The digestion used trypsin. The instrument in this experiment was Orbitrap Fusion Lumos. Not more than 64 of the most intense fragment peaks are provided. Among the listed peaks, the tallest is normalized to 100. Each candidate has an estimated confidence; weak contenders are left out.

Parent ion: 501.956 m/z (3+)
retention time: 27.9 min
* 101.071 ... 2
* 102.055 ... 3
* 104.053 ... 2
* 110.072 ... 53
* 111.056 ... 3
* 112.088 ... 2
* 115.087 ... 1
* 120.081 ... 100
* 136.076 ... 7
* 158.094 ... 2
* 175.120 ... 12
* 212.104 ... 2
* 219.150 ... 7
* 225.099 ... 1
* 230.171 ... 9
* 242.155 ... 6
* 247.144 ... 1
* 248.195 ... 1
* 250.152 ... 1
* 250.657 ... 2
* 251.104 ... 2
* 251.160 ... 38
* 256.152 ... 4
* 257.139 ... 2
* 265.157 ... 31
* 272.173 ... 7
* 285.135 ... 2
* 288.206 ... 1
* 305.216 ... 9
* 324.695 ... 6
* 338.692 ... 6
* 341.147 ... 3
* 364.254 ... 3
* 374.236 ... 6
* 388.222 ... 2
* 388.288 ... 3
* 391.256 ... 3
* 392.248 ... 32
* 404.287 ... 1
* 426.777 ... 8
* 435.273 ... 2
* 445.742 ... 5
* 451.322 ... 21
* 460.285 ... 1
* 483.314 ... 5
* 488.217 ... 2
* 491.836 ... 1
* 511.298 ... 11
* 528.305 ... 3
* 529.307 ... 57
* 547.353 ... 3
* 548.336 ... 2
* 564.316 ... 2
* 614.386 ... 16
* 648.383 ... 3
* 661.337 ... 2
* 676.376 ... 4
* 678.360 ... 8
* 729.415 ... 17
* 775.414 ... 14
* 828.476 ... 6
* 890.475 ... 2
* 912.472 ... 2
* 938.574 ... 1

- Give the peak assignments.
  451.322 is y(1); 614.386 is y(2); 729.415 is y(3); 828.476 is y(4); 392.248 is b(1); 529.307 is b(2); 265.157 is b(2)++; 676.376 is b(3); 338.692 is b(3)++; 890.475 is b(5); 445.742 is b(5)++; 511.298 is b(2)-H2O; 256.152 is b(2)-H2O++; 364.254 is a(1); 648.383 is a(3); 219.150 is FV-CO internal; 247.144 is FV internal; 257.139 is HF-CO internal; 285.135 is HF internal; 110.072 is imm H; 120.081 is imm F; 136.076 is imm Y; 305.216 is cleaved tag

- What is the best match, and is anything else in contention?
  (+304.21)-SHFVDYK(+304.21), probability 0.99

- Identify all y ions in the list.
  y1, y2, y3 and y4.

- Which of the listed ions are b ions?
  b1, b2, b3 and b5.

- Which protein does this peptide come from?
  SLIT and NTRK-like protein 1 (Slitrk1, Q810C1), residues 393 to 399.